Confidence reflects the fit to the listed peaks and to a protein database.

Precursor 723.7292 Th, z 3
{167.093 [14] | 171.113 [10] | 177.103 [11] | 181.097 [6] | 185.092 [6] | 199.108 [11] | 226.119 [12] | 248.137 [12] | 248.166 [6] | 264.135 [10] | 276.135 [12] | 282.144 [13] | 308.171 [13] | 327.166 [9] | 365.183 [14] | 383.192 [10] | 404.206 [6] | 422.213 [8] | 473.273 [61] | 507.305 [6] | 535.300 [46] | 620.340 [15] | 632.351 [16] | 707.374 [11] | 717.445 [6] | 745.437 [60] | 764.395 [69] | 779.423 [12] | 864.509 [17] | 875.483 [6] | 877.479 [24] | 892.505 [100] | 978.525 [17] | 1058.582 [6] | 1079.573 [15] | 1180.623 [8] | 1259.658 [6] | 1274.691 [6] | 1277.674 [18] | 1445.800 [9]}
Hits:
- [Carbamidomethyl]-HLNLPLFPTTTIGSFPQTK	tentative
- H[Carbamidomethyl]LNLPLFPTTTIGSFPQTK	speculative
Labelled peaks under the best match: 473.27 [y4], 620.34 [y5], 707.37 [y6], 764.40 [y7], 877.48 [y8], 978.53 [y9], 1079.57 [y10], 1180.62 [y11], 1277.67 [y12], 308.17 [b2], 422.21 [b3], 535.30 [b4], 632.35 [b5], 745.44 [b6], 892.51 [b7], 1259.66 [y12-H2O], 404.21 [b3-H2O], 875.48 [b7-NH3], 1274.69 [b11-H2O], 167.09 [a1], 507.31 [a4], 717.45 [a6], 864.51 [a7], 171.11 [int IG], 181.10 [int PT-H2O], 199.11 [int PT], 226.12 [int PQ], 327.17 [int PQT]

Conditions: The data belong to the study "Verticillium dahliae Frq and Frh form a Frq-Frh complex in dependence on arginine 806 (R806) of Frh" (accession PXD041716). In terms of species, the sample is from Verticillium dahliae JR2. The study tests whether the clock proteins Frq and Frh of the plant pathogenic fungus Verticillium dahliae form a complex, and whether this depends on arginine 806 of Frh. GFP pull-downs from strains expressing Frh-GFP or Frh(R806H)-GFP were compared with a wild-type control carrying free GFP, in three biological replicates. Recorded for this sample: strain: JR2; material: mycelium; medium: simulated xylem medium; time: 2 days; extract: GFP pull-down eluate. Protease used: trypsin. MS used: Q Exactive HF. The software merged each recognised isotope cluster into one peak at charge 1.